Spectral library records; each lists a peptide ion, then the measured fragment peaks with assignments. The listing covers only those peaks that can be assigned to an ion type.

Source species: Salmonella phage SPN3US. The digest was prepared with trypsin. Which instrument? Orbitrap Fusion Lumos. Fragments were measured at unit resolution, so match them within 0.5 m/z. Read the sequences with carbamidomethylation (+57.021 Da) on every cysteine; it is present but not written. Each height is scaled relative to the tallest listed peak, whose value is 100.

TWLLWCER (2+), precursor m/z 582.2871
157.16 7 y1-H2O
175.19 16 y1
260.22 67 a2
270.25 4 b2-H2O
288.26 78 b2
304.26 5 y2
401.30 21 b3
464.30 13 y3
465.42 4 y3 13C
573.44 19 parent-H2O++
650.31 52 y4
651.27 6 y4 13C
763.42 66 y5
764.37 8 y5 13C
876.50 100 y6
877.48 14 y6 13C
961.57 9 a7
Confidence in the match: confident, 99%

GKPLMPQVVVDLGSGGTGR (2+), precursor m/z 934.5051
175.12 24 y1
186.21 22 b2
232.24 10 y2
283.20 10 b3
379.27 16 b4-NH3
396.30 16 b4
447.29 10 y5
510.31 35 b5-NH3
511.29 8 b5-NH3 13C
527.36 49 b5
528.39 8 b5 13C
534.37 10 y6
591.26 19 y7
671.46 26 y14++
704.48 50 y8
737.13 11 y15++
819.45 20 y9
918.47 26 y10
925.61 18 parent-H2O++
1017.57 34 y11
1116.71 9 y12
1341.71 100 y14
1342.65 28 y14 13C
Confidence in the match: confident, 99%